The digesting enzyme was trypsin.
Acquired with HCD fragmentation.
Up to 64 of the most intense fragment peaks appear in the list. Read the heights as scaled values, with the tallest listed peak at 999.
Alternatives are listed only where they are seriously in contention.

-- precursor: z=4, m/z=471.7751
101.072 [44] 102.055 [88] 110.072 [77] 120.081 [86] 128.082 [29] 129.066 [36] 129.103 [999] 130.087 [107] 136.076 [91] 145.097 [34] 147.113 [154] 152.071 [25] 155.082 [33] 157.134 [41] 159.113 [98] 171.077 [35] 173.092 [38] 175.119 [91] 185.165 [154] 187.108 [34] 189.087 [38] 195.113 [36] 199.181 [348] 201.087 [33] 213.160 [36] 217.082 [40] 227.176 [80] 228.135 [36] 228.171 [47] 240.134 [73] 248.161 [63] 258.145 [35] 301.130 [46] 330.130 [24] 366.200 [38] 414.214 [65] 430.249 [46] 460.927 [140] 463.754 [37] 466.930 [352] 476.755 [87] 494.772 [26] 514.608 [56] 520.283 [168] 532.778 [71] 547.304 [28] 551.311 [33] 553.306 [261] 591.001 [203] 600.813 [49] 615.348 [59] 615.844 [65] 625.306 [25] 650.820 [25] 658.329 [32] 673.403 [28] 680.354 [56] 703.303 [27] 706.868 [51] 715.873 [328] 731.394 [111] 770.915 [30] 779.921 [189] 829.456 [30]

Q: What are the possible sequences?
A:
  LLVKAEELEKPKETEK | 0.99

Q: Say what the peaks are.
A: y1-18 (129.103) | a2 (199.181) | y12^2+ (715.873) | y14^3+ (553.306) | y15^3+ (591.001) | y13^2+ (779.921) | y13^3+ (520.283) | y1 (147.113) | y6 (731.394) | y1-17 (130.087) | E immonium (102.055) | b2 (227.176) | y11^2+ (680.354) | y12-18^2+ (706.868) | y7^2+ (430.249) | y6^2+ (366.200) | y2-18 (258.145) | y9^2+ (551.311) | y13-18^2+ (770.915) | y14^2+ (829.456) | y8^2+ (494.772) | internal AEE (330.130)

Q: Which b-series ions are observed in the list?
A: b2.

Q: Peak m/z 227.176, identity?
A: The peak at m/z 227.176 is assigned to b2, which represents the first 2 residues (LL), charge 1+.